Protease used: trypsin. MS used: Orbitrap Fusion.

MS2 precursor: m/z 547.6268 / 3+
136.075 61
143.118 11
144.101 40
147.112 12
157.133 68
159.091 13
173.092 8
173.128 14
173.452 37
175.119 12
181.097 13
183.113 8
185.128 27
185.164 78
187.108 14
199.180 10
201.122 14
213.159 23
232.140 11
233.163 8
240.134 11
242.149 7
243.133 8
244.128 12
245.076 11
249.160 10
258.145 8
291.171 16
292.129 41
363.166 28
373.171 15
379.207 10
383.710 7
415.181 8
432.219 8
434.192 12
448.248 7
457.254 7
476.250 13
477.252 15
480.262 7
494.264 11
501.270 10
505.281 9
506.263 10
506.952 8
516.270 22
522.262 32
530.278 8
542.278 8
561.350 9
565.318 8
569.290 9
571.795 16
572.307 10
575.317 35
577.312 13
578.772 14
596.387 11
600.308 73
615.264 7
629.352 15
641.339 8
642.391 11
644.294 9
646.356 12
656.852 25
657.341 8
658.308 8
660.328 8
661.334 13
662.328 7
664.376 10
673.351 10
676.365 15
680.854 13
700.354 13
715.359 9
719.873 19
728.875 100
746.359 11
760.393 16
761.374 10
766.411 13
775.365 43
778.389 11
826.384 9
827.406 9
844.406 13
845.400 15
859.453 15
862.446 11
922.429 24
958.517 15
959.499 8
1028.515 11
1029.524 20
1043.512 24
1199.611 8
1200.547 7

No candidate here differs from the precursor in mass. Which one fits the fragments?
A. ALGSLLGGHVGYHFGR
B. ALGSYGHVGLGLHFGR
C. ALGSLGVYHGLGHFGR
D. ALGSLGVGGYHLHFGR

Result: D, ALGSLGVGGYHLHFGR. The b and y ion matches total 11 for A, 11 for B, 14 for C and 17 for D.

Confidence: almost certain
Ions assigned: 136.075 is imm Y, 157.133 is a2, 175.119 is y1, 185.128 is b2, 232.140 is y2, 240.134 is int(LGS-18), 242.149 is b3, 258.145 is int(LGS), 379.207 is y3, 383.710 is y6^2, 516.270 is y4, 522.262 is y9^2, 571.795 is y10^2, 600.308 is y11^2, 629.352 is y5, 656.852 is y12^2, 700.354 is y13^2, 719.873 is y14-18^2, 728.875 is y14^2, 766.411 is y6, 1043.512 is y9, 1199.611 is y11